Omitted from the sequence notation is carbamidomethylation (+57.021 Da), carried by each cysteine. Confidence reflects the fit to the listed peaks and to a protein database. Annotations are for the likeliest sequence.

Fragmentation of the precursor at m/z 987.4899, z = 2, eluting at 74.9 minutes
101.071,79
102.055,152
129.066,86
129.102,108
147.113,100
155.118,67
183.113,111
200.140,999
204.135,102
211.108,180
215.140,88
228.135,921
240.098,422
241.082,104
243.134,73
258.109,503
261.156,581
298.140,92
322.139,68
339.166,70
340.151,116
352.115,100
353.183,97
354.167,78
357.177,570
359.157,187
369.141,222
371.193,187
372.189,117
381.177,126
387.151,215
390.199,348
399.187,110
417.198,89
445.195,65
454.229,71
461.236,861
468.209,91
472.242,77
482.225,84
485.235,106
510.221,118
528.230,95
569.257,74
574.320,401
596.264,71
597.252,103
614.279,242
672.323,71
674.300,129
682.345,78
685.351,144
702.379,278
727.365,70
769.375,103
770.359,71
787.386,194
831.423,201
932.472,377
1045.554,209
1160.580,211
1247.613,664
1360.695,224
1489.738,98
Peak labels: 147.113: y(1), 204.135: y(2), 261.156: y(3), 390.199: y(4), 461.236: y(5), 574.320: y(6), 702.379: y(7), 831.423: y(8), 932.472: y(9), 1045.554: y(10), 1160.580: y(11), 1247.613: y(12), 1360.695: y(13), 1489.738: y(14), 228.135: b(2), 357.177: b(3), 485.235: b(4), 614.279: b(5), 727.365: b(6), 129.102: y(1)-18, 372.189: y(4)-18, 685.351: y(7)-17, 211.108: b(2)-17, 339.166: b(3)-18, 340.151: b(3)-17, 468.209: b(4)-17, 596.264: b(5)-18, 597.252: b(5)-17, 200.140: a(2), 215.140: LT internal, 243.134: LQ[+0.9840] internal, 258.109: Q[+0.9840]Q internal, 359.157: TEQ internal, 369.141: Q[+0.9840]QE-18 internal, 371.193: LQ[+0.9840]Q internal, 387.151: Q[+0.9840]QE internal, 417.198: SDLT internal, 445.195: EISD internal, 472.242: LTEQ internal, 101.071: immonium Q, 102.055: immonium E
Proposed peptide: NLQ[+0.9840]QEISDLTEQIAEGGK
Probability correct: 0.98
PTMs: deamidation on Q3; Elemental formula: C82H136N22O34; Mass error: +3.2 ppm; Share of listed intensity explained: 80%; Precursor neutral mass: 1972.965 Da; Residues the ladder does not order: N1-L2

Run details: Source species: Homo sapiens. Sample conditions: clinical group: histologically normal; time: adult; material: esophagus; extract: basic reversed-phase peptide fractionation; method: basic reversed-phase fractionation, LTQ Orbitrap Velos; fraction: 02. Digested with trypsin. Fragmentation used: HCD.